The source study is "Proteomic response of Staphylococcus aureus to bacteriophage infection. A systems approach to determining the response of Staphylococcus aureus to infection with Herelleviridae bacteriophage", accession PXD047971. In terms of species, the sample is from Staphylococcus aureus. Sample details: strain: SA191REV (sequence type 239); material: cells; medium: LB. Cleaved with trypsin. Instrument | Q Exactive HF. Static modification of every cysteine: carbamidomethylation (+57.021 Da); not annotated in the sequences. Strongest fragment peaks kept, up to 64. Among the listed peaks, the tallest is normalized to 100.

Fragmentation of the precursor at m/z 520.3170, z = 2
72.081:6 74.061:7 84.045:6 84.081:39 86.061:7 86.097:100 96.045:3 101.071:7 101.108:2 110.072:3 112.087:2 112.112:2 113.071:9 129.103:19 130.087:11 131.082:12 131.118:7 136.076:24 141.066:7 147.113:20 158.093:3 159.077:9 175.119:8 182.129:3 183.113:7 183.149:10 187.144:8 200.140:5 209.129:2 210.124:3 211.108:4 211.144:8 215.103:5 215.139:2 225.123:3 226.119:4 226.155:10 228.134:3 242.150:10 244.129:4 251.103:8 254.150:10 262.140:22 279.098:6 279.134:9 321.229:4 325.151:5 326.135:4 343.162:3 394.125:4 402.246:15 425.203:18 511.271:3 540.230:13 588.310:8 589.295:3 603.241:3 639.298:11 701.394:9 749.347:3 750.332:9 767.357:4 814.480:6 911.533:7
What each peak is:
mz,ion
175.119,y1+
402.246,y4+
588.310,y6+
701.394,y7+
814.480,y8+
911.533,y9+
226.155,b2+
158.093,y1-NH3+
209.129,b2-NH3+
321.229,b3-H2O+
101.108,a1+
228.134,internal GGI
343.162,internal DGGI
84.081,immonium K-NH3
86.097,immonium L/I
112.087,immonium R-NH3
Candidates:
1. KPLIADGGIR	secure, 99%
PTMs: none | Monoisotopic mass: 1038.6186 Da | Mass error: +0.8 ppm | Explained intensity: 38% | Bonds covered: 6 of 9 | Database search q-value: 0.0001 | Protein: GMP reductase (guaC, P60562) | Protein positions: 201-210 | Organism: Staphylococcus aureus | Residues whose order the peaks leave open: A5-D6, G7-I9